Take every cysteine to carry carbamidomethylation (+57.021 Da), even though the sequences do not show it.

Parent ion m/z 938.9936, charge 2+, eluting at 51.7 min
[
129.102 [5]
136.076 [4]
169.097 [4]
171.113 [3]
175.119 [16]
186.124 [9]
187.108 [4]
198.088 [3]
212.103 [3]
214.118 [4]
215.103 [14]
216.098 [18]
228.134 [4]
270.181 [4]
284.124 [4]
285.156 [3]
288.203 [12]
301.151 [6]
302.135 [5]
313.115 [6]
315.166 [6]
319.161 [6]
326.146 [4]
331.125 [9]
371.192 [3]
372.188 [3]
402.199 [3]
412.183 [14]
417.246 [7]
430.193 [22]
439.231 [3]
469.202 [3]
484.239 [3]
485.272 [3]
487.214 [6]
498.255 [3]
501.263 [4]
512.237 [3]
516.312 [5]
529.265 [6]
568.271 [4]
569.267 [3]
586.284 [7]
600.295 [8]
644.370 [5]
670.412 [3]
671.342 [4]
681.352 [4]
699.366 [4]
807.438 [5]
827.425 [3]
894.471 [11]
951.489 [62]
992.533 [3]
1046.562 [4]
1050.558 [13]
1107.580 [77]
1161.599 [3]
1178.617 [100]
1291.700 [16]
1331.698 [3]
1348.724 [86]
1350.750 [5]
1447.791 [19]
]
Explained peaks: 175.119 is y1 | 288.203 is y2 | 417.246 is y3 | 516.312 is y4 | 644.370 is y5 | 807.438 is y6 | 894.471 is y7 | 951.489 is y8 | 1050.558 is y9 | 1107.580 is y10 | 1178.617 is y11 | 1291.700 is y12 | 1348.724 is y13 | 1447.791 is y14 | 215.103 is b2 | 302.135 is b3 | 430.193 is b4 | 529.265 is b5 | 586.284 is b6 | 699.366 is b7 | 827.425 is b9 | 1161.599 is y11-NH3 | 1331.698 is y13-NH3 | 284.124 is b3-H2O | 412.183 is b4-H2O | 512.237 is b5-NH3 | 568.271 is b6-H2O | 681.352 is b7-H2O | 187.108 is a2 | 402.199 is a4 | 501.263 is a5 | 171.113 is int GI | 198.088 is int SQ-H2O | 214.118 is int GVG | 216.098 is int SQ | 228.134 is int QV | 270.181 is int VGI | 285.156 is int QVG | 301.151 is int GVGS | 313.115 is int DSQ-H2O | 315.166 is int SQV | 331.125 is int DSQ | 372.188 is int SQVG | 136.076 is immonium Y
Potential peptides: {"VDSQVGIAGVGSYQVELR": 0.99}
Molecular formula: C81H133N23O28; Precursor mass error: +1.9 ppm; Explained intensity: 88%; Cleavages seen: 16 of 17; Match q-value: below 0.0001; Neutral mass: 1875.973 Da; Order not shown by the fragments: V1-D2

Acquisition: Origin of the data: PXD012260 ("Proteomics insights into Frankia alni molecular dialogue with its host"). Taxon: Frankia alni ACN14a. Recorded for this sample: strain: ACN14a. Peptides were generated by digestion with trypsin. These spectra were measured on Q Exactive.